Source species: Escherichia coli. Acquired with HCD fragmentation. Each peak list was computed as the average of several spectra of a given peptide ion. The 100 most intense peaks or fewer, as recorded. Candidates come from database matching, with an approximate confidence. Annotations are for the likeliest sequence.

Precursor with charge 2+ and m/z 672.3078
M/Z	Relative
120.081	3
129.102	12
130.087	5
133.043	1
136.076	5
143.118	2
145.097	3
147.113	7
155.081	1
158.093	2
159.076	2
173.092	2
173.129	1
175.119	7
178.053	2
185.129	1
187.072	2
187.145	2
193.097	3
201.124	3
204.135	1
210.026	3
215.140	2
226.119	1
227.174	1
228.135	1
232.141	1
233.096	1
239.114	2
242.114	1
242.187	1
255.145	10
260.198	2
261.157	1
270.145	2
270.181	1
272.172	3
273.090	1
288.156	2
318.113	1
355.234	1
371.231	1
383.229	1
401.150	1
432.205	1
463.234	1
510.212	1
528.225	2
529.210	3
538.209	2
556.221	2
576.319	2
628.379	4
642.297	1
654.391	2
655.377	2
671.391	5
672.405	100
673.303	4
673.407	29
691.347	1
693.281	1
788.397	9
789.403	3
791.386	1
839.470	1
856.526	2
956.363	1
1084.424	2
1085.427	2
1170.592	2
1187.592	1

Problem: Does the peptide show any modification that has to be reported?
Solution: No, none.

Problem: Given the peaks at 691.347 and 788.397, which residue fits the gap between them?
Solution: With a residue mass of 97.053, proline (P) matches the gap of 97.050.

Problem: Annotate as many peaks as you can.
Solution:
- y1-H2O, 129.102
- y7, 788.397
- y1, 147.113
- y1-NH3, 130.087
- y7 iso1, 789.403
- int(PDGMQ), 529.210
- b10, 1084.424
- y5, 576.319
- a5, 528.225
- b5-H2O, 538.209
- b5, 556.221
- a2, 159.076
- y2, 260.198
- b2, 187.072
- b10 iso1, 1085.427
- int(PDGMQI), 642.297
- b9, 956.363
- b3, 318.113
- b4-H2O, 401.150
- y8^2+, 463.234
- y6, 691.347
- y2-H2O, 242.187
- y3-NH3, 371.231

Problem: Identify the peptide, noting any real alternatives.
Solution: DAMTHPDGMQIK [high, 99%]

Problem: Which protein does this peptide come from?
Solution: DNA-binding transcriptional dual regulator CRP (crp, P0ACJ8), residues 156 to 167.

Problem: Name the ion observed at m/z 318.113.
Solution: That peak, m/z 318.113, is b3: the first 3 residues (DAM), charge 1+.

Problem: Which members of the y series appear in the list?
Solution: y1, y2, y5, y6, y7 and y8.

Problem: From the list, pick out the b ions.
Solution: b2, b3, b5, b9 and b10.